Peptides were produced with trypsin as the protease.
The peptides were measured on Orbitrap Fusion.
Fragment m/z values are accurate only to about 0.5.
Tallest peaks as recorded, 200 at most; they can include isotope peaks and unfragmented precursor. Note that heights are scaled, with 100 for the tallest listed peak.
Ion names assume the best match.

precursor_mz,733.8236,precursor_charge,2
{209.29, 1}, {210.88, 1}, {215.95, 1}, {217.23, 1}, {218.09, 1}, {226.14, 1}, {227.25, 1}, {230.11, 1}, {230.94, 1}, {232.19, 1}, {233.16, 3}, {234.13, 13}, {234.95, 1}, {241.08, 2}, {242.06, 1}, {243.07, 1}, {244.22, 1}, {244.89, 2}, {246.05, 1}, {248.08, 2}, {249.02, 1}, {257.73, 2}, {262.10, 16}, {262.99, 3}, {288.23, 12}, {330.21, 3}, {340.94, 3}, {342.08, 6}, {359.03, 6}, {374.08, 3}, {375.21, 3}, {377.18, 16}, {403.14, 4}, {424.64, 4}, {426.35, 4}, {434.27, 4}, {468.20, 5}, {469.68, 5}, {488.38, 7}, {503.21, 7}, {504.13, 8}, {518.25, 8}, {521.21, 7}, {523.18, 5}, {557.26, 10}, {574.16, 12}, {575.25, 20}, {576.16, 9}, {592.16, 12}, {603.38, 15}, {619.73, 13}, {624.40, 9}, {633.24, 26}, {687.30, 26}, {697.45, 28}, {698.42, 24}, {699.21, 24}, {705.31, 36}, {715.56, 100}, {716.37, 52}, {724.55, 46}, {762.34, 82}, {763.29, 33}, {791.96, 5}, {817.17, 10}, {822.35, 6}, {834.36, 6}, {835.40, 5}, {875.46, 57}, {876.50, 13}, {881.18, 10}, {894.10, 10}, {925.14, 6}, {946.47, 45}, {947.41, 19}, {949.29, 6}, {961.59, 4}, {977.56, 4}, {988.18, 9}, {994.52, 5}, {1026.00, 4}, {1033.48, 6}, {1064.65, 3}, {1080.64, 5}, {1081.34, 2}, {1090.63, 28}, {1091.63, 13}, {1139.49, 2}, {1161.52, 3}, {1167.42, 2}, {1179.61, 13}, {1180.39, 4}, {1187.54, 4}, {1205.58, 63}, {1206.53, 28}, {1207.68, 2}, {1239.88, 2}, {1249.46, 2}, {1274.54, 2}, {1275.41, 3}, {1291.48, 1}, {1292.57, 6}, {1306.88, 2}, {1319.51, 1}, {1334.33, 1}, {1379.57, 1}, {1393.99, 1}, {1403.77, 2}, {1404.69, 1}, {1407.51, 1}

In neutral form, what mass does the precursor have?
1465.633 Da. Working: subtract the proton mass 1.00728 from the m/z, then multiply by 2.

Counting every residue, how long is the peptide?
The peptide is 13 residues long.

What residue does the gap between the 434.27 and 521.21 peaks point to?
Observed difference: 86.94. Matching residue: serine (S). Residue mass: 87.03.

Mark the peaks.
234.13 -> a2, 262.10 -> b2, 288.23 -> y2, 377.18 -> b3, 403.14 -> y3, 434.27 -> b4, 503.21 -> b5-H2O, 504.13 -> b5-NH3, 518.25 -> y4, 521.21 -> b5, 574.16 -> b6-H2O, 575.25 -> b6-NH3, 576.16 -> b6-NH3 isotope, 592.16 -> b6, 603.38 -> y11^2+, 633.24 -> y5, 687.30 -> b7-H2O, 705.31 -> b7, 724.55 -> p-H2O^2+, 762.34 -> y6, 763.29 -> y6 isotope, 834.36 -> b8, 875.46 -> y7, 876.50 -> y7 isotope, 946.47 -> y8, 947.41 -> y8 isotope, 949.29 -> b9, 1033.48 -> y9, 1090.63 -> y10, 1091.63 -> y10 isotope, 1161.52 -> b11-H2O, 1179.61 -> b11, 1187.54 -> y11-H2O, 1205.58 -> y11, 1206.53 -> y11 isotope, 1274.54 -> b12-H2O, 1292.57 -> b12

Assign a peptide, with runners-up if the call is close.
1. NFDGSAIEDDDIR (confidence 99%)

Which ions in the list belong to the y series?
y2, y3, y4, y5, y6, y7, y8, y9, y10 and y11.

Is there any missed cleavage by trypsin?
No, none.

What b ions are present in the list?
b2, b3, b4, b5, b6, b7, b8, b9, b11 and b12.